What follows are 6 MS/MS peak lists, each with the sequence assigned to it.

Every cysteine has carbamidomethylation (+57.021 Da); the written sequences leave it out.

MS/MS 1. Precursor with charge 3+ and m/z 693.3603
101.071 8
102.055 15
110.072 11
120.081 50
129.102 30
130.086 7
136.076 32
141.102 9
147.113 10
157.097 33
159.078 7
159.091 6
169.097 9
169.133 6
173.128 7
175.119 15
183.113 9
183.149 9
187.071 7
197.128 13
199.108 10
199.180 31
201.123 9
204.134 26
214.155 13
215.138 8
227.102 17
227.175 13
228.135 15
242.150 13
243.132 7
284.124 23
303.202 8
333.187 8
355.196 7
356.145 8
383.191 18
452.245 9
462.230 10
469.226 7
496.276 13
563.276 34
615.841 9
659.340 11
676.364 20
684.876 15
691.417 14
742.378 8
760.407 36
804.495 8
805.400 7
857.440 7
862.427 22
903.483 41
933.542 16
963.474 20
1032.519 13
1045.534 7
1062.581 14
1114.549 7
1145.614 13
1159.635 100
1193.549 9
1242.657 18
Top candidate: ILPADVLYTETGELTETGR
Est. probability: 99%
Lower-ranked matches: -
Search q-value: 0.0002 | Precursor neutral mass: 2077.059 Da
Fragment matches: y1 +R 175.119, y3 +TG 333.187, y4 +E 462.230, y5 +T 563.276, y6 +L 676.364, y7 +E 805.400, y8 +G 862.427, y9 +T 963.474, y11 +TE 1193.549, b2 +IL 227.175, y6-NH3 659.340, a2 199.180, int(PAD) 284.124, int(PADV) 383.191, int(PADVL) 496.276, Imm-E 102.055, Imm-Y 136.076

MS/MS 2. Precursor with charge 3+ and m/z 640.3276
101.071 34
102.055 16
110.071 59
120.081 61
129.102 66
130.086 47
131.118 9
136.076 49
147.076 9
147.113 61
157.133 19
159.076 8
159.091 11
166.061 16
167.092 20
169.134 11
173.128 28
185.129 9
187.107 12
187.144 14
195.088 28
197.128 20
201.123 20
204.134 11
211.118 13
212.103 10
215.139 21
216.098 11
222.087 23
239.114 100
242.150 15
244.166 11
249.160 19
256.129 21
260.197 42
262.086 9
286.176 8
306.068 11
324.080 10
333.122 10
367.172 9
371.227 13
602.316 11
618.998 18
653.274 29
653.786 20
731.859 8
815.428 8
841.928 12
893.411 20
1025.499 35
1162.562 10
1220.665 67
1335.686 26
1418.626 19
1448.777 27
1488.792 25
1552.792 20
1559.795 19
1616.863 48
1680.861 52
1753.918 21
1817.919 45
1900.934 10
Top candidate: THQTERFEM[Oxidation]EILQLK
Est. probability: 99%
Lower-ranked matches: -
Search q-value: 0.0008 | Precursor neutral mass: 1917.961 Da
Fragment matches: y1 +K 147.113, y2 +L 260.197, y12 1552.792, y13 +Q 1680.861, y14 +H 1817.919, b2 +TH 239.114, b3 +Q 367.172, b10++ 653.274, b11 +I 1418.626, y1-H2O 129.102, y1-NH3 130.086, y3-NH3 371.227, y13-CH4SO 1616.863, y14-CH4SO 1753.918, a2 211.118, parent-CH4SO+++ 618.998, Imm-Q 101.071, Imm-E 102.055, Imm-H 110.071, Imm-F 120.081

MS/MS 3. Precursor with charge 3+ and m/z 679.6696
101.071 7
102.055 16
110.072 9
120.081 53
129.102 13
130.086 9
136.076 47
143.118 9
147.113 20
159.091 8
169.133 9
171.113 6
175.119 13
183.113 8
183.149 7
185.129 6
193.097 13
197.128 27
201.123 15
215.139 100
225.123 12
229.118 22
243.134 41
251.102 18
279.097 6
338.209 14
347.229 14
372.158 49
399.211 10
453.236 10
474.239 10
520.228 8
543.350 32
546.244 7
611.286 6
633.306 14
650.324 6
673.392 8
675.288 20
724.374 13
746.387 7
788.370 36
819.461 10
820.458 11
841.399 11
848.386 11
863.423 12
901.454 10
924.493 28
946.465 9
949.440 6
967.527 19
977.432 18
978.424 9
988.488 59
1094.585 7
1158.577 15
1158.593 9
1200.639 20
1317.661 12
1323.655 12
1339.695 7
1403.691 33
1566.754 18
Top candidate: ELLDYSGTGISILEM[Oxidation]SHR
Est. probability: 99%
Lower-ranked matches: -
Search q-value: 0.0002 | Precursor neutral mass: 2035.987 Da
Fragment matches: y1 +R 175.119, y3 +SH 399.211, y4 +M[Oxidation] 546.244, y5 +E 675.288, y6 +L 788.370, y7 +I 901.454, y8 +S 988.488, y10 +GI 1158.593, y13 +SGT 1403.691, y14 +Y 1566.754, y15++ +D 841.399, b2 +EL 243.134, y5-CH4SO 611.286, y6-CH4SO 724.374, y8-CH4SO 924.493, y12-NH3++ 650.324, y13-CH4SO 1339.695, b2-H2O 225.123, b3-H2O 338.209, b4-H2O 453.236, a1 102.055, a2 215.139, int(GI-CO) 143.118, int(GI) 171.113, int(IS-H2O) 183.113, int(IS) 201.123, int(LD) 229.118, int(YS) 251.102, int(DY) 279.097, Imm-H 110.072, Imm-Y 136.076

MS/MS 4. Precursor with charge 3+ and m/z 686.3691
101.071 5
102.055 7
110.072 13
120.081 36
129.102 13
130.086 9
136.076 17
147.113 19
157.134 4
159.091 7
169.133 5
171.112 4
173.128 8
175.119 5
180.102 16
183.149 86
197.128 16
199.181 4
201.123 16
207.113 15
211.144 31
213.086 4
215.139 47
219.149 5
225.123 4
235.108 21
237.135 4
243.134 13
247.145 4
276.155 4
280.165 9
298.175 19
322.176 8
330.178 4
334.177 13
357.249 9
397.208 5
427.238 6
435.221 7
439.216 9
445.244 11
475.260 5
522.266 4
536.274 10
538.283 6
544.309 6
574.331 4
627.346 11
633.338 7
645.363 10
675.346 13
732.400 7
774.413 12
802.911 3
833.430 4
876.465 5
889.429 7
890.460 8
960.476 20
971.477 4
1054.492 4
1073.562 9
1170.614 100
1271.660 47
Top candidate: ELPISFVTPLADVHVYEK
Est. probability: 99%
Lower-ranked matches: -
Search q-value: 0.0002 | Precursor neutral mass: 2056.085 Da
Fragment matches: y1 +K 147.113, y2 +E 276.155, y3 +Y 439.216, y4 +V 538.283, y5 +H 675.346, y6 +V 774.413, y8 +AD 960.476, y9 +L 1073.562, y10 +P 1170.614, y11 +T 1271.660, y14++ +SFV 802.911, b2 +EL 243.134, y1-H2O 129.102, y1-NH3 130.086, b2-H2O 225.123, b3-H2O 322.176, a1 102.055, a2 215.139, int(IS-CO) 173.128, int(LP-CO) 183.149, int(IS) 201.123, int(SF-CO) 207.113, int(LP) 211.144, int(FV-CO) 219.149, int(SF) 235.108, int(VH) 237.135, int(FV) 247.145, int(PIS-H2O) 280.165, int(PIS) 298.175, int(SFV) 334.177, int(PLAD) 397.208, int(SFVT) 435.221, int(PISF) 445.244, int(PISFV) 544.309, int(PLADVH) 633.338, int(PISFVT) 645.363, Imm-H 110.072, Imm-F 120.081, Imm-Y 136.076

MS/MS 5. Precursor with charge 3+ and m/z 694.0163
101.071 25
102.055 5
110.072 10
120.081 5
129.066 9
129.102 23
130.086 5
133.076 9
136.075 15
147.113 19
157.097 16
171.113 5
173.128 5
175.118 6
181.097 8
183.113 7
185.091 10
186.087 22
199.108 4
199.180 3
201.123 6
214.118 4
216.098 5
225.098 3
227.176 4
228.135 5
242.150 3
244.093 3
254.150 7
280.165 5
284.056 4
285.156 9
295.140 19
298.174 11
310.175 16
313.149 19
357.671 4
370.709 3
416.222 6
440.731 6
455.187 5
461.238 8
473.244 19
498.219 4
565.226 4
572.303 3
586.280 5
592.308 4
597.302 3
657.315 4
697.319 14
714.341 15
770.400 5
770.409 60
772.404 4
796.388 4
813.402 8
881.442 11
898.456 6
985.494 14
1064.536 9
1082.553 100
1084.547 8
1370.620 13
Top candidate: LSAENAAGVGQPSQPTVYYK
Est. probability: 99%
Lower-ranked matches: -
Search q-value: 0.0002 | Precursor neutral mass: 2079.027 Da
Fragment matches: y1 +K 147.113, y2 +Y 310.175, y3 +Y 473.244, y4 +V 572.303, y6 +PT 770.409, y7 +Q 898.456, y8 +S 985.494, y9 +P 1082.553, b2 +LS 201.123, b6 586.280, b7 +A 657.315, b8 +G 714.341, b9 +V 813.402, y1-H2O 129.102, y1-NH3 130.086, y7-NH3 881.442, y7-H2O++ 440.731, y9-H2O 1064.536, y10-NH3++ 597.302, b2-H2O 183.113, b3-H2O 254.150, b5-NH3 498.219, b8-NH3 697.319, b9-NH3 796.388, a2 173.128, int(AG) 129.066, int(GV) 157.097, int(PT-CO) 171.113, int(PT-H2O) 181.097, int(PS) 185.091, int(NA) 186.087, int(PT) 199.108, int(GVG) 214.118, int(SQ) 216.098, int(AGV) 228.135, int(EN) 244.093, int(PTV-H2O) 280.165, int(VGQ) 285.156, int(QPS-H2O) 295.140, int(PTV) 298.174, int(QPS) 313.149, int(PTVY) 461.238, Imm-Q 101.071, Imm-E 102.055, Imm-Y 136.075

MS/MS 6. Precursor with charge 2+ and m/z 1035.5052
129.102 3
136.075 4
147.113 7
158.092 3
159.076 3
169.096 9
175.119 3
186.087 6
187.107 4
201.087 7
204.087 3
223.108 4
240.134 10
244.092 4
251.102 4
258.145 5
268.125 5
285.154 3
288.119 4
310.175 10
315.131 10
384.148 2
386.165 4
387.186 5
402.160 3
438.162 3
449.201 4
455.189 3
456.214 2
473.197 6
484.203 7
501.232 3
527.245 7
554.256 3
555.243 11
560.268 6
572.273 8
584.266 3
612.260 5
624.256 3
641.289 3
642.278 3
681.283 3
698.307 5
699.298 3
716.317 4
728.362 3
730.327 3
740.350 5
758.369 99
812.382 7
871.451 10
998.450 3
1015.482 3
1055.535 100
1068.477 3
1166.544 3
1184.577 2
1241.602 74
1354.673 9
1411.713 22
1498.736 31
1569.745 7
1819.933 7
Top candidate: VSAENASGIGEPSLPTSYYK
Est. probability: 99%
Lower-ranked matches: -
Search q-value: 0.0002 | Precursor neutral mass: 2068.996 Da
Fragment matches: y1 +K 147.113, y2 +Y 310.175, y4 +SY 560.268, y6 +PT 758.369, y7 +L 871.451, y9 +PS 1055.535, y10 +E 1184.577, y11 +G 1241.602, y12 +I 1354.673, y13 +G 1411.713, y14 +S 1498.736, b2 +VS 187.107, b3 +A 258.145, b4 +E 387.186, b5 +N 501.232, b6 +A 572.273, b8 +SG 716.317, y1-H2O 129.102, y3-NH3 456.214, y6-H2O 740.350, b2-H2O 169.096, b3-H2O 240.134, b5-NH3 484.203, b6-H2O 554.256, b6-NH3 555.243, b7-H2O 641.289, b7-NH3 642.278, b8-H2O 698.307, b8-NH3 699.298, b9-NH3 812.382, b11-NH3 998.450, int(NA-CO) 158.092, int(SA) 159.076, int(NA) 186.087, int(AE) 201.087, int(SY-CO) 223.108, int(EN) 244.092, int(SY) 251.102, int(SAE) 288.119, int(AEN) 315.131, int(AENA) 386.165, int(SAEN) 402.160, int(PTSY) 449.201, int(PTSYY) 612.260, Imm-Y 136.075

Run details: Sampled organism(s): Danio rerio. Conditions of this sample: material: larval heads. Digested with trypsin. Data were collected on Q Exactive. Fragments with a clear isotope pattern were recalculated as singly charged ions.